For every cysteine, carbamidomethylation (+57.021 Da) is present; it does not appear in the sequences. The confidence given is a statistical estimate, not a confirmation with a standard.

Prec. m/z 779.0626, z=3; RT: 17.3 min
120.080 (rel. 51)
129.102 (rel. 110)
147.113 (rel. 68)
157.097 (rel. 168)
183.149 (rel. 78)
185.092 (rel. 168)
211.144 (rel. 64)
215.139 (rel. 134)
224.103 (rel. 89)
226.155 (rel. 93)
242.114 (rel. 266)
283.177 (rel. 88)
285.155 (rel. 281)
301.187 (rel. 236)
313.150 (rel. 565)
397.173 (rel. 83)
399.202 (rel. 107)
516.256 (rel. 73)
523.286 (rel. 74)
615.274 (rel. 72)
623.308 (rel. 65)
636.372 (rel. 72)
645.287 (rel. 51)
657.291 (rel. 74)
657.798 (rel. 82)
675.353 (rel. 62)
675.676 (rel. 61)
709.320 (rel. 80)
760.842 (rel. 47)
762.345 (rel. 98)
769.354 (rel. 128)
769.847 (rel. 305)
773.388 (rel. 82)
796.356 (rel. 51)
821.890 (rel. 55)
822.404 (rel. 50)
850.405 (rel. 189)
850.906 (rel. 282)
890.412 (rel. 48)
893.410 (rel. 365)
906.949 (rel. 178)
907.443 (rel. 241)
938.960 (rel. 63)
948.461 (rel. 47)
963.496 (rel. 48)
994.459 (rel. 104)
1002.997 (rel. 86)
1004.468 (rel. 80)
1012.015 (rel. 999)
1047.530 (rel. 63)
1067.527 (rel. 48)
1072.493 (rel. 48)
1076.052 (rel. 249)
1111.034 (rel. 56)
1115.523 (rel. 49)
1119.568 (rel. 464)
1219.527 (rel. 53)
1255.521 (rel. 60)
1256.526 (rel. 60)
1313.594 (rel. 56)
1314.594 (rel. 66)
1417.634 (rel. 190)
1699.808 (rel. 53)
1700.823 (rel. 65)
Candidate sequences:
#1 PSGAPIIGPKPTSQNQFSEHDK, secure
Mods: none | Chemical formula: C102H159N29O34 | Calculated monoisotopic mass: 2334.1604 Da | Precursor mass error: +2.4 ppm | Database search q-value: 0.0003 | Source protein: Tight junction protein 1 (TJP1, Q07157) | Position in protein: 1300-1321 | Species: Homo sapiens | Residues whose order the peaks leave open: P9-K10, P11-T12, S13-N15, S18-E19, H20-D21
What each peak is: y_1 at 147.113, y_3 at 399.202, y_5 at 615.274, y_6 at 762.345, y_7 at 890.412, y_10 at 1219.527, y_12 at 1417.634, y_12(2+) at 709.320, y_14(2+) at 821.890, y_15 at 1699.808, y_15(2+) at 850.405, y_16(2+) at 906.949, y_17(2+) at 963.496, y_18(2+) at 1012.015, y_19(2+) at 1047.530, y_20(2+) at 1076.052, y_21(2+) at 1119.568, b_2 at 185.092, b_3 at 242.114, b_4 at 313.150, b_6 at 523.286, b_7 at 636.372, y_1-18 at 129.102, y_18-18(2+) at 1002.997, y_20-17(2+) at 1067.527, y_21-17(2+) at 1111.034, b_3-18 at 224.103, a_2 at 157.097, a_4 at 285.155, p-17(3+) at 773.388, int. PI-28 at 183.149, int. PI at 211.144, int. PK at 226.155, int. GPK at 283.177, Imm-F at 120.080, y_15(2+) M+1 at 850.906, y_16(2+) M+1 at 907.443, y_15 M+1 at 1700.823

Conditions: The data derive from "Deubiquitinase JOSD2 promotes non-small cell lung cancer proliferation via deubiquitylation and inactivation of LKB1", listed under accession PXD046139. Sample origin: Homo sapiens. Conditions of this sample: material: cell lysate affinity pull-down. The digestion used trypsin. MS2 spectra: HCD, acquired on Q Exactive Plus.